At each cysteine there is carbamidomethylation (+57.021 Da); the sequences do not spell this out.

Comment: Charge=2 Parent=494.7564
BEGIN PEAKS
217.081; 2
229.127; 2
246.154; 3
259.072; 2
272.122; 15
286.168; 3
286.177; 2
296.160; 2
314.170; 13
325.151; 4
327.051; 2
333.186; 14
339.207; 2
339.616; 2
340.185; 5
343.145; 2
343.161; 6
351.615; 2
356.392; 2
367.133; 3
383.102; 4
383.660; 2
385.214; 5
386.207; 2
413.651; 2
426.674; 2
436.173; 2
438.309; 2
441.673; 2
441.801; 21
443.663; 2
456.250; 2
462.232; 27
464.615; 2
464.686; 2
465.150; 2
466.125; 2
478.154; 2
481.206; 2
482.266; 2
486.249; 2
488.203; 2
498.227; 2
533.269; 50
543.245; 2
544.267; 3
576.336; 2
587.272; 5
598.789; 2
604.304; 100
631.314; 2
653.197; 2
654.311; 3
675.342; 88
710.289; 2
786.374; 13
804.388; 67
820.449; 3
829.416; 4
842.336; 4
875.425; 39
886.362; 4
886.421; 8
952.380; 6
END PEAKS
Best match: LAEAAAESAR
Confidence: 99%
Error: -0.3 ppm | Intensity explained: 75% | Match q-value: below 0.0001 | Organism: Caulobacter vibrioides | Precursor neutral mass: 987.498 Da | Stretches of unproven order: A9-R10
Marked peaks: {"246.15": "y2", "333.19": "y3", "462.23": "y4", "533.27": "y5", "604.30": "y6", "675.34": "y7", "804.39": "y8", "875.43": "y9", "314.17": "b3", "385.21": "b4", "456.25": "b5", "229.13": "y2-NH3", "587.27": "y6-NH3", "786.37": "y8-H2O", "296.16": "b3-H2O", "286.18": "a3", "486.25": "precursor-NH3 2+", "217.08": "internal-ES", "343.16": "internal-AEAA"}

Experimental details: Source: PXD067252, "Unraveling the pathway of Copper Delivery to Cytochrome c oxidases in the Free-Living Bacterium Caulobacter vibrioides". Sample species: Caulobacter vibrioides NA1000. Experimental condition: strain: NA1000; material: whole cells. Protease for the digest: trypsin. The experiment used timsTOF Pro as its mass spectrometer.